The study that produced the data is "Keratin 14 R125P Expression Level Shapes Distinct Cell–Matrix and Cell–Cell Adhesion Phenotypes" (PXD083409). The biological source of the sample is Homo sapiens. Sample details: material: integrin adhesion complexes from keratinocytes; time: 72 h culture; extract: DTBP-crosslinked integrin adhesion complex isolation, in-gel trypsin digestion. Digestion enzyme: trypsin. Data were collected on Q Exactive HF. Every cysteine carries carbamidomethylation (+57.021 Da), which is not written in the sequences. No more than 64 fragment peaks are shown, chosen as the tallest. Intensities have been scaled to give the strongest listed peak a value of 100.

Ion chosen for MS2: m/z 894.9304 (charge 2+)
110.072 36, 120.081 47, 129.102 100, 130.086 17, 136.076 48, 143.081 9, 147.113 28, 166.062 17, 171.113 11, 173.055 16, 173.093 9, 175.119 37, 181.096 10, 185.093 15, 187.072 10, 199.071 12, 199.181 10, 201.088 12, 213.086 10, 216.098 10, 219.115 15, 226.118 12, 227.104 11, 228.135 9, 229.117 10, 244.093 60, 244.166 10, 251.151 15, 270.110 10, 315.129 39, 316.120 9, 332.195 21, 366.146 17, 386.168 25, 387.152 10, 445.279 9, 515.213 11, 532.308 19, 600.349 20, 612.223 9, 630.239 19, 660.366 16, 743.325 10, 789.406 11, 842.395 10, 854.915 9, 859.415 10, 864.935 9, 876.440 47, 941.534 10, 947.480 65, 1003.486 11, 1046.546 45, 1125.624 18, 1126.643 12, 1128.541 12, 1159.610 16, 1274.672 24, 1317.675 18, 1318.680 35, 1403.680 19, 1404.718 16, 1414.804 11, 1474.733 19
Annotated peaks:
| m/z | ion |
|---|---|
| 129.102 | y1-H2O |
| 947.480 | y9 |
| 244.093 | b3 |
| 876.440 | y8 |
| 1046.546 | y10 |
| 315.129 | b4 |
| 147.113 | y1 |
| 386.168 | b5 |
| 1274.672 | y12 |
| 332.195 | y3 |
| 1403.680 | y13 |
| 532.308 | y5 |
| 630.239 | b7 |
| 1474.733 | y14 |
| 130.086 | y1-NH3 |
| 660.366 | y6 |
| 173.055 | b2 |
| 1159.610 | y11 |
| 201.088 | int(AE) |
| 171.113 | int(VA) |
| 515.213 | b6 |
| 789.406 | y7 |
| 216.098 | a3 |
| 743.325 | b8 |
| 387.152 | int(AAED) |
| 859.415 | y8-NH3 |
| 842.395 | b9 |
| 229.117 | int(DI) |
| 143.081 | int(AA) |
| 445.279 | y4 |
| 173.093 | int(AE-CO) |
| 612.223 | b7-H2O |
Interpretation: DGAAAEDIVASEQSLGQK - confident
Formula: C73H121N21O31 | Theoretical neutral mass: 1787.8537 Da | Cleavages seen: 15 of 17 | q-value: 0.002 | Species: Homo sapiens | Measured neutral mass: 1787.846 Da | Specificity: one end was not made by the enzyme | Order taken from the database: D1-G2, G16-Q17